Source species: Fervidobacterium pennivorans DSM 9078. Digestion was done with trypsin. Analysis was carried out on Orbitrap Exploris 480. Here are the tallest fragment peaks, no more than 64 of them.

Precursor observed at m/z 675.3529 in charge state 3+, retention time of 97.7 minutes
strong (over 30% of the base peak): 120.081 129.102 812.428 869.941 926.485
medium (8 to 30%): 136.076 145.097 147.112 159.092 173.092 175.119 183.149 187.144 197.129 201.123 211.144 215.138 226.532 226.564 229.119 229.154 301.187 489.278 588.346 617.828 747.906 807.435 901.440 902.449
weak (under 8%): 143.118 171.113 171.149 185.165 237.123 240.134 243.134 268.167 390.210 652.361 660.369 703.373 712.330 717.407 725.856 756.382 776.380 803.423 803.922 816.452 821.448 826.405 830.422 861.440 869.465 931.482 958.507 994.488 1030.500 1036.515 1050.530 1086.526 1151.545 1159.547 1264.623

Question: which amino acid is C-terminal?
Arginine, i.e. R.

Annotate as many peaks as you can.
175.119 y1
390.210 y3
489.278 y4
588.346 y5
703.373 y6
816.452 y7
931.482 y8
617.828 y10++
747.906 y12++
812.428 y13++
869.941 y14++
926.485 y15++
173.092 b2
803.423 y13-H2O++
803.922 y13-NH3++
268.167 b3-H2O
145.097 a2
187.144 int(TL-CO)
197.129 int(TL-H2O)
201.123 int(VT)
215.138 int(TL)
229.119 int(LD)
120.081 imm F

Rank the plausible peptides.
1. ATLDEFLFRDLDVVTNR (0.99)

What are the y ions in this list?
y1, y3, y4, y5, y6, y7, y8, y10, y12, y13, y14 and y15.

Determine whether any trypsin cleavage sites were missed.
1, namely after R9.

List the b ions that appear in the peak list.
b2.